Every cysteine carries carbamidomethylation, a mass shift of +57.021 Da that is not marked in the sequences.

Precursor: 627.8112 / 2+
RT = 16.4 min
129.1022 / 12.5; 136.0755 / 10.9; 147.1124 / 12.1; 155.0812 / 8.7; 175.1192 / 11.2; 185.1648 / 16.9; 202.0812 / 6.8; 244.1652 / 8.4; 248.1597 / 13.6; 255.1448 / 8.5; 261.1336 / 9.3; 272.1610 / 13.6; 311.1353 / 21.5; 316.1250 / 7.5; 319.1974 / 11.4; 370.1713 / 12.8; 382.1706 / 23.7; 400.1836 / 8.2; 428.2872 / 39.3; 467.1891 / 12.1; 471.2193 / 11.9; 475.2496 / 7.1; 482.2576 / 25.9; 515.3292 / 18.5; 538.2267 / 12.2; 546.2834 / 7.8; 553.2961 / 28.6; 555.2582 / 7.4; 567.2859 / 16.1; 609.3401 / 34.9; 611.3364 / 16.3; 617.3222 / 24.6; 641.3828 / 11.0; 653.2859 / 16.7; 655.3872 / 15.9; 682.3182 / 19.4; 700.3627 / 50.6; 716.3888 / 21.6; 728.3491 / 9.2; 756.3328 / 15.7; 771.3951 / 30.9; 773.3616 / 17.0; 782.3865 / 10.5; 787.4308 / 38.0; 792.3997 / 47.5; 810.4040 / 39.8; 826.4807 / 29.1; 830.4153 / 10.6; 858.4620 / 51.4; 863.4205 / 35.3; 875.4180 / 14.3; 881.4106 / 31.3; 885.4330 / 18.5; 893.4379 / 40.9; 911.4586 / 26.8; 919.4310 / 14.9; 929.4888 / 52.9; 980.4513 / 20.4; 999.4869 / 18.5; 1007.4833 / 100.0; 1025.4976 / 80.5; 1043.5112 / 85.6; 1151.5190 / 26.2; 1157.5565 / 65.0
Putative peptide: PGTNNAFAYATK
ID confidence: 0.99
Chemical formula: C56H83N15O18
Calculated monoisotopic mass: 1253.6041 Da
Bond coverage: 11 of 11
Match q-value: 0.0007
Taxon: Chlamydomonas reinhardtii
Measured neutral mass: 1253.608 Da
Interpreted peaks: 129.1022 = y1-H2O; 136.0755 = imm Y; 147.1124 = y1; 155.0812 = b2; 248.1597 = y2; 319.1974 = y3; 370.1713 = b4; 467.1891 = b5-NH3; 482.2576 = y4; 538.2267 = b6-NH3; 553.2961 = y5; 700.3627 = y6; 756.3328 = b8-NH3; 771.3951 = y7; 773.3616 = b8; 999.4869 = y9; 1157.5565 = y11

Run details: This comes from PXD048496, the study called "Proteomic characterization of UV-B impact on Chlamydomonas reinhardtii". Biological source: Chlamydomonas reinhardtii. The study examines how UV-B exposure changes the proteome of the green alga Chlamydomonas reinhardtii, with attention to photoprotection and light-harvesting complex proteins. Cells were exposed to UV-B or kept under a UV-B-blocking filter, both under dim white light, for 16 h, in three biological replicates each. Sample details: material: cells, membrane-enriched pellet; treatment: control (UV-B blocked); time: 16 h; medium: High Salt Medium. The protease used was trypsin. MS/MS acquired on Q Exactive HF.